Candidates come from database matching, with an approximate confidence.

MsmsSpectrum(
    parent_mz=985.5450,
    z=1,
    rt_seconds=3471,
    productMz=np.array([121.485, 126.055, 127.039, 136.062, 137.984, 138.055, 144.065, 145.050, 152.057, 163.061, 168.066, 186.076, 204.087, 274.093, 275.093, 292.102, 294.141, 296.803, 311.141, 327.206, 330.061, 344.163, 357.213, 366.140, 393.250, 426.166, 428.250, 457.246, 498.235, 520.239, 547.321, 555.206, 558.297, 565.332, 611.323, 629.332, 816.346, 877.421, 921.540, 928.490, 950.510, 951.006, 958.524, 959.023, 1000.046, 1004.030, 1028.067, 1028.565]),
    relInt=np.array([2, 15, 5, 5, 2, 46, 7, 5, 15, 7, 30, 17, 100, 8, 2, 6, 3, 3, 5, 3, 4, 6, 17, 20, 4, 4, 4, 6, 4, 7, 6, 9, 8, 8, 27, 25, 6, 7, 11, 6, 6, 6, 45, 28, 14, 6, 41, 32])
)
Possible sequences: {"M[Oxidation]PVLTAPQL": 0.90}
PTMs: oxidation on M1
Formula: C44H76N10O13S
Calculated monoisotopic mass: 984.5314 Da
Precursor error: +6.4 ppm
Cleavages seen: 4 of 8
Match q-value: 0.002
From protein: Nuclear pore complex protein Nup133 (NUP133, Q8WUM0)
Species: Homo sapiens
Residues the ladder does not order: M1-V3, P7-L9
Marked peaks:
mz,ion
357.213,y3
428.250,y4
344.163,b3
457.246,b4
558.297,b5
629.332,b6
393.250,b4-CH4SO
565.332,b6-CH4SO
611.323,b6-H2O
921.540,precursor-CH4SO

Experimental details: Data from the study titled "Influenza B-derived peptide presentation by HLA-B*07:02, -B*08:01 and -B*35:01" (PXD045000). The analysed material came from Homo sapiens. Recorded for this sample: strain: C1R.B*35:01; material: B-lymphoblastoid cells; genotype: transfected with HLA-B*35:01; treatment: uninfected; extract: HLA class I peptides immunopurified with W6/32 antibody; fraction: pool 4. Protease: none. Acquisition instrument: Q Exactive.